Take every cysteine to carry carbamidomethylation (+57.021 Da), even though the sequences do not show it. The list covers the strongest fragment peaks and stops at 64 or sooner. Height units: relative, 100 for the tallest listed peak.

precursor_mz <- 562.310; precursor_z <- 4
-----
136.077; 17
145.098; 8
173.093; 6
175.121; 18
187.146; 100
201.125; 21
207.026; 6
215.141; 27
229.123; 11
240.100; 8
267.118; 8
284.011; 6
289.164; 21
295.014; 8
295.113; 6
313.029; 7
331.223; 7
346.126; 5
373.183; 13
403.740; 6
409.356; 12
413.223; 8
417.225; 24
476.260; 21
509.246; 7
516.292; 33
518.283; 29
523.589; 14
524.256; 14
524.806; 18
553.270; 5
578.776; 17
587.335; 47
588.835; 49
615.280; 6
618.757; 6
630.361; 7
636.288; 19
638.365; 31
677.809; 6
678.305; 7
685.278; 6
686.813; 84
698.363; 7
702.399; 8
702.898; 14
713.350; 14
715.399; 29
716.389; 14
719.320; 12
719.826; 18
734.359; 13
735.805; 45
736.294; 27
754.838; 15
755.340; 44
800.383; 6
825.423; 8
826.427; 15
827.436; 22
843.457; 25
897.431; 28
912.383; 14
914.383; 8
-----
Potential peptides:
* KRPAPQQIQ(deam)QVQQQAVQNR 80%
* KRPAPQQIQQ(deam)VQQQAVQNR 5%
* KRPAPQQ(deam)IQQVQQQAVQNR 5%
* KRPAPQ(deam)QIQQVQQQAVQNR 5%
Same sequence; the site is what is uncertain.
Species: Homo sapiens
Precursor neutral mass: 2245.211 Da
Fragment ions for the leading candidate:
* 175.121 = y1
* 289.164 = y2
* 417.225 = y3
* 516.292 = y4
* 587.335 = y5
* 715.399 = y6
* 843.457 = y7
* 403.740 = b7(2+)
* 524.806 = b9(2+)
* 588.835 = b10(2+)
* 638.365 = b11(2+)
* 702.399 = b12(2+)
* 698.363 = y6-NH3
* 826.427 = y7-NH3
* 702.898 = b12(2+) iso1

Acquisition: Organism: Homo sapiens. Digestion: trypsin. Note that fragmentation was by HCD.